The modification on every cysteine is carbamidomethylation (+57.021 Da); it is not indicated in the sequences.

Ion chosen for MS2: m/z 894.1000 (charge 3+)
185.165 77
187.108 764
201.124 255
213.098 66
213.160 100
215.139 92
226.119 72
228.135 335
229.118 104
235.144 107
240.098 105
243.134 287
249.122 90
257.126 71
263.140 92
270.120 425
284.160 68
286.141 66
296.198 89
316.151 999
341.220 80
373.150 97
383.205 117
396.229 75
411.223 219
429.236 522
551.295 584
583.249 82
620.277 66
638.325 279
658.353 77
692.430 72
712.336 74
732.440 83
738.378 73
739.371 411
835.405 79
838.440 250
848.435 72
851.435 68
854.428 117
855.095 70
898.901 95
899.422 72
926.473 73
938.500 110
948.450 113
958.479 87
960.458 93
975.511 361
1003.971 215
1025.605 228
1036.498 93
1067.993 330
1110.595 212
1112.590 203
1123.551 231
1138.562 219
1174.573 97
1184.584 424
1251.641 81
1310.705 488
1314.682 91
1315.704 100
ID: SVELVQQVDEDDAIYHVTSPALGGH isolated at M+1 0.45; or SVELVQQ(deam)VDEDDAIYHVTSPALGGH 0.25; or SVELVQ(deam)QVDEDDAIYHVTSPALGGH 0.20
Protein match: Acyl-coenzyme A thioesterase 11 (ACOT11, Q8WXI4)
Protein positions: 458-482
Precursor neutral mass: 2679.278 Da (M+1 peak)
Annotation, taking the likeliest candidate: {"b3": 316.15, "b2": 187.11, "y6": 551.30, "b4": 429.24, "y3": 270.12, "y8": 739.37, "y10": 975.51, "internal-VQ": 228.14, "y20-NH3 2+": 1067.99, "internal-EL": 243.13, "y7": 638.33, "internal-VT": 201.12, "y9": 838.44, "b4-H2O": 411.22, "y11": 1138.56, "y19-NH3 2+": 1003.97, "y4": 383.21, "y18 2+": 948.45, "internal-VE": 229.12, "internal-LV": 213.16, "y17 2+": 898.90, "internal-EL-CO": 215.14, "y12": 1251.64, "internal-LVQ": 341.22, "internal-LV-CO": 185.17, "internal-QQ": 257.13, "y2": 213.10, "internal-TSP": 286.14}

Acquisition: The sample originates from Homo sapiens. Sample details: material: colon mucosa biopsy (sigmoid); clinical group: healthy control; method: nanoLC C18, Q Exactive Plus, positive DDA, label-free. Fragmentation by HCD.